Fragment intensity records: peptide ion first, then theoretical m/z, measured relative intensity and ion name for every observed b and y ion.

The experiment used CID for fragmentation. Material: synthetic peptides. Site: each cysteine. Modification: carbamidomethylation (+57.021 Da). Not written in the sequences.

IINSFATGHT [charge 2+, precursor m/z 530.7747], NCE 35
227.175 : 252 (b2)
257.124 : 13 (y2)
314.146 : 56 (y3)
317.153 : 1 (y6^2+)
341.218 : 91 (b3)
360.669 : 1 (y7^2+)
415.194 : 166 (y4)
417.691 : 37 (y8^2+)
428.250 : 66 (b4)
471.246 : 110 (b9^2+)
474.233 : 34 (y9^2+)
486.231 : 399 (y5)
575.319 : 99 (b5)
633.299 : 170 (y6)
646.356 : 74 (b6)
720.331 : 194 (y7)
747.404 : 29 (b7)
804.425 : 4 (b8)
834.374 : 999 (y8)
941.484 : 9 (b9)
947.458 : 35 (y9)

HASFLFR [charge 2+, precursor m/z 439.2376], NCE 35
175.119 : 63 (y1)
209.103 : 486 (b2)
291.674 : 1 (y4^2+)
296.135 : 33 (b3)
322.187 : 23 (y2)
335.190 : 1 (y5^2+)
352.182 : 2 (b6^2+)
370.708 : 1 (y6^2+)
435.271 : 12 (y3)
443.204 : 1 (b4)
556.288 : 38 (b5)
582.340 : 128 (y4)
669.372 : 999 (y5)
703.356 : 44 (b6)
740.409 : 471 (y6)

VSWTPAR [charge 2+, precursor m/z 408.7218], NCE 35
175.119 : 13 (y1)
187.108 : 346 (b2)
246.156 : 3 (y2)
315.672 : 610 (y5^2+)
343.209 : 317 (y3)
359.188 : 63 (y6^2+)
373.187 : 54 (b3)
444.257 : 371 (y4)
474.235 : 162 (b4)
571.287 : 2 (b5)
630.336 : 999 (y5)
642.325 : 10 (b6)
717.368 : 157 (y6)

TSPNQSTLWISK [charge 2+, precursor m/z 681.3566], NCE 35
234.145 : 13 (y2)
347.229 : 23 (y3)
374.224 : 1 (y6^2+)
400.183 : 3 (b4)
528.241 : 11 (b5)
533.308 : 37 (y4)
538.790 : 3 (y9^2+)
587.317 : 999 (y10^2+)
615.273 : 3 (b6)
630.833 : 20 (y11^2+)
646.392 : 15 (y5)
716.321 : 2 (b7)
747.440 : 23 (y6)
829.405 : 10 (b8)
834.472 : 68 (y7)
962.531 : 23 (y8)
1015.484 : 15 (b9)
1076.573 : 12 (y9)
1128.568 : 20 (b10)
1173.626 : 34 (y10)
1215.600 : 5 (b11)

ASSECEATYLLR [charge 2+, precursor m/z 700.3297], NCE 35
246.108 : 7 (b3)
288.203 : 317 (y2)
375.151 : 98 (b4)
401.287 : 673 (y3)
433.243 : 1 (y7^2+)
513.258 : 282 (y8^2+)
535.182 : 103 (b5)
564.350 : 857 (y4)
577.779 : 99 (y9^2+)
621.295 : 820 (y10^2+)
664.224 : 324 (b6)
664.811 : 324 (y11^2+)
665.398 : 949 (y5)
735.261 : 188 (b7)
736.435 : 930 (y6)
836.309 : 245 (b8)
865.478 : 762 (y7)
999.372 : 203 (b9)
1025.508 : 999 (y8)
1112.456 : 213 (b10)
1154.551 : 137 (y9)
1225.541 : 264 (b11)
1241.583 : 102 (y10)
1328.615 : 4 (y11)

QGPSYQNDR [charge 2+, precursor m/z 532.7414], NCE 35
175.119 : 240 (y1)
186.087 : 51 (b2)
283.140 : 53 (b3)
290.146 : 187 (y2)
348.159 : 24 (y5^2+)
370.172 : 77 (b4)
404.189 : 576 (y3)
440.201 : 999 (y7^2+)
468.712 : 260 (y8^2+)
532.247 : 6 (y4)
661.294 : 189 (b6)
695.311 : 459 (y5)
775.337 : 25 (b7)
782.343 : 106 (y6)
879.396 : 177 (y7)
890.364 : 136 (b8)
936.417 : 73 (y8)

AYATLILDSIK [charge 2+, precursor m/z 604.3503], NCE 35
235.108 : 224 (b2)
260.197 : 22 (y2)
288.174 : 4 (y5^2+)
306.145 : 168 (b3)
344.716 : 1 (y6^2+)
347.229 : 188 (y3)
407.193 : 156 (b4)
451.781 : 8 (y8^2+)
462.256 : 645 (y4)
487.300 : 56 (y9^2+)
520.277 : 502 (b5)
568.832 : 52 (y10^2+)
575.340 : 748 (y5)
633.361 : 363 (b6)
688.424 : 999 (y6)
746.445 : 487 (b7)
801.508 : 350 (y7)
861.472 : 169 (b8)
902.556 : 536 (y8)
948.504 : 47 (b9)
973.593 : 799 (y9)
1061.588 : 56 (b10)
1136.656 : 2 (y10)

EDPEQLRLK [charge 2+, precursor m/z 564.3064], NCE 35
245.077 : 6 (b2)
260.197 : 20 (y2)
329.224 : 4 (y5^2+)
342.130 : 1 (b3)
416.298 : 36 (y3)
434.712 : 12 (b7^2+)
442.272 : 999 (y7^2+)
471.172 : 6 (b4)
491.254 : 17 (b8^2+)
499.785 : 88 (y8^2+)
529.382 : 35 (y4)
599.231 : 5 (b5)
657.441 : 29 (y5)
712.315 : 8 (b6)
786.483 : 8 (y6)
868.416 : 30 (b7)
883.536 : 28 (y7)
981.500 : 38 (b8)
998.563 : 6 (y8)

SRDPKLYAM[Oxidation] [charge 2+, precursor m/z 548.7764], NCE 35
166.053 : 83 (y1)
237.090 : 170 (y2)
244.140 : 58 (b2)
292.661 : 5 (b5^2+)
321.170 : 10 (y5^2+)
349.203 : 7 (b6^2+)
359.167 : 999 (b3)
369.696 : 3 (y6^2+)
400.154 : 191 (y3)
427.210 : 6 (y7^2+)
430.735 : 106 (b7^2+)
456.220 : 21 (b4)
466.253 : 420 (b8^2+)
505.260 : 8 (y8^2+)
513.238 : 98 (y4)
584.315 : 198 (b5)
641.333 : 8 (y5)
697.399 : 235 (b6)
738.385 : 785 (y6)
853.412 : 39 (y7)
860.462 : 305 (b7)
931.500 : 190 (b8)